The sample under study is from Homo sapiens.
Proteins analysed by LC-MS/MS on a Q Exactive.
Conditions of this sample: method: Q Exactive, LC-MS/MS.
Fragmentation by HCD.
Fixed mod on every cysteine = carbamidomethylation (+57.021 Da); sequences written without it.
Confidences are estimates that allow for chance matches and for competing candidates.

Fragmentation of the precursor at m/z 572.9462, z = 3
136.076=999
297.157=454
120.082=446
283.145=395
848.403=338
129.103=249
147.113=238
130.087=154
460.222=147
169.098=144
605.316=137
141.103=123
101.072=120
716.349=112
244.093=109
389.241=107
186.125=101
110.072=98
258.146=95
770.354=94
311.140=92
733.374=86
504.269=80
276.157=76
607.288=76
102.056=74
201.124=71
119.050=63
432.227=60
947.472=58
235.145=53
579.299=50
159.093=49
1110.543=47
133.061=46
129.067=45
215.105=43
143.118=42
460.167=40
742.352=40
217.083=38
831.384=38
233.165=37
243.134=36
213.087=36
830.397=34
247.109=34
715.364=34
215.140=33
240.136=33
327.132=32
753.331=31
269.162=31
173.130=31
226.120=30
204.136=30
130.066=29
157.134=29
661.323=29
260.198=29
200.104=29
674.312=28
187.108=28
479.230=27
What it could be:
* YFPAQYVDQTDLEK 0.99
Modifications: none
Error: +7.3 ppm
Explained intensity: 84%
Backbone bonds with an ion: 11 of 13
Fragment ions: immonium Q = 101.072 | immonium E = 102.056 | immonium F = 120.082 | y1-H2O = 129.103 | y2-NH3^2 = 130.066 | y1-NH3 = 130.087 | immonium Y = 136.076 | int(PA-CO) = 141.103 | y1 = 147.113 | int(PA) = 169.098 | int(VD-CO) = 187.108 | int(AQ) = 200.104 | int(VD) = 215.105 | int(LE-CO) = 215.140 | int(TD) = 217.083 | int(LE) = 243.134 | int(DQ) = 244.093 | y2-H2O = 258.146 | y2 = 276.157 | a2 = 283.145 | int(PAQ) = 297.157 | b2 = 311.140 | y3 = 389.241 | int(DQTD) = 460.167 | int(PAQY) = 460.222 | b4 = 479.230 | y4 = 504.269 | a5 = 579.299 | y5 = 605.316 | b5 = 607.288 | int(PAQYVD) = 674.312 | y6-H2O = 715.364 | y6-NH3 = 716.349 | y6 = 733.374 | b6-NH3 = 753.331 | b6 = 770.354 | y7-H2O = 830.397 | y7-NH3 = 831.384 | y7 = 848.403 | y8 = 947.472 | y9 = 1110.543